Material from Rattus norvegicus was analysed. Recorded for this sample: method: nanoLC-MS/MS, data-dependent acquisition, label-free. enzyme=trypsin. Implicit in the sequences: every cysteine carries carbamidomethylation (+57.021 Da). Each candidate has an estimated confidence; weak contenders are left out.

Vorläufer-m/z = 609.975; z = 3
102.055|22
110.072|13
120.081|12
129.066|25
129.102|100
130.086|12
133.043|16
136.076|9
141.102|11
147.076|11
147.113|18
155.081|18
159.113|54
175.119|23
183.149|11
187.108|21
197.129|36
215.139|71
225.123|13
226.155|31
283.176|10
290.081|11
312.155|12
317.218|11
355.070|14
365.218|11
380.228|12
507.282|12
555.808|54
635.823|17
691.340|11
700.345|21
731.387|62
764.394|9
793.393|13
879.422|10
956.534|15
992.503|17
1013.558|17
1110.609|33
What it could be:
1. ELSVECPGPKPSLVCR, firm, 99%
Molecular formula: C77H130N22O25S2 | Calculated monoisotopic mass: 1826.9019 Da | Cleavages seen: 8 of 15
What each peak is:
  102.055 a1
  133.043 imm. C(cam)
  155.081 internal-PG
  159.113 internal-SV-CO
  175.119 y1
  187.108 internal-SV
  215.139 a2
  225.123 b2-H2O
  226.155 internal-PK
  283.176 internal-GPK
  290.081 internal-EC
  312.155 b3-H2O
  380.228 internal-PGPK
  507.282 y9²⁺
  555.808 y10²⁺
  635.823 y11²⁺
  691.340 y12-H2O²⁺
  700.345 y12²⁺
  731.387 y6
  793.393 y14²⁺
  956.534 y8
  1013.558 y9
  1110.609 y10